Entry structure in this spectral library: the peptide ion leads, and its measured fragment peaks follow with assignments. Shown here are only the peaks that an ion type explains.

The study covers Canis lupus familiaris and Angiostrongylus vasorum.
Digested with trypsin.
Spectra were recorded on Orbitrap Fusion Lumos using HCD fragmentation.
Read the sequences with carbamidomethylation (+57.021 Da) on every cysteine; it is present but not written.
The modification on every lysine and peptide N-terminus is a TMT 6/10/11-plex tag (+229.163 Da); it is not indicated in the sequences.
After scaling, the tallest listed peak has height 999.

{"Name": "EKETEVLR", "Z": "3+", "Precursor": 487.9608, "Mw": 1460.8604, "peakList": [[102.055,20,"Imm-E"],[112.087,27,"Imm-R-NH3"],[158.092,73,"y1-NH3"],[175.118,488,"y1"],[230.169,282,"tag ion"],[271.175,65,"y2-NH3"],[288.203,22,"y2"],[358.738,38,"b2++"],[359.212,51,"b1"],[387.270,113,"y3"],[423.260,108,"b3++"],[464.778,43,"b4-H2O++"],[473.783,127,"b4++"],[481.956,84,"p-H2O+++"],[516.314,38,"y4"],[538.304,999,"b5++"],[552.333,103,"y7++"],[578.836,26,"b6-H2O++"],[587.838,324,"b6++"],[644.378,80,"b7++"],[746.404,55,"y6"]]}
Match confidence: secure

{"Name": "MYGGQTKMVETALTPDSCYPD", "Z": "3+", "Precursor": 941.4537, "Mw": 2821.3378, "peakList": [[133.043,23,"Imm-C(cam)"],[136.075,180,"Imm-Y"],[213.086,166,"y2-H2O"],[230.169,216,"tag ion"],[231.097,999,"y2"],[233.127,19,"YP-CO internal"],[248.069,19,"SC internal"],[261.122,22,"YP internal"],[282.108,49,"PDS-H2O internal"],[300.118,147,"PDS internal"],[314.134,24,"TPD internal"],[333.215,39,"a1"],[361.210,104,"b1"],[394.160,87,"y3"],[401.167,25,"TPDS internal"],[460.149,71,"PDSC internal"],[524.273,34,"b2"],[612.843,141,"b7++"],[623.212,30,"y5-H2O"],[678.362,237,"b8++"],[727.898,171,"b9++"],[766.374,25,"b5"],[792.419,301,"b10++"],[833.936,63,"b11-H2O++"],[834.438,113,"b11-H2O++ M+1"],[842.943,450,"b11++"],[853.302,28,"y7"],[869.456,130,"b12-H2O++"],[878.461,679,"b12++"],[926.493,19,"b13-NH3++"],[935.003,352,"b13++"],[976.523,71,"b14-H2O++"],[985.527,231,"b14++"],[1091.566,45,"b16++"],[1224.686,28,"b7"],[1355.715,47,"b8"],[1454.788,39,"b9"],[1583.829,40,"b10"],[1684.882,31,"b11"],[1868.996,26,"b13"]]}
Match confidence: secure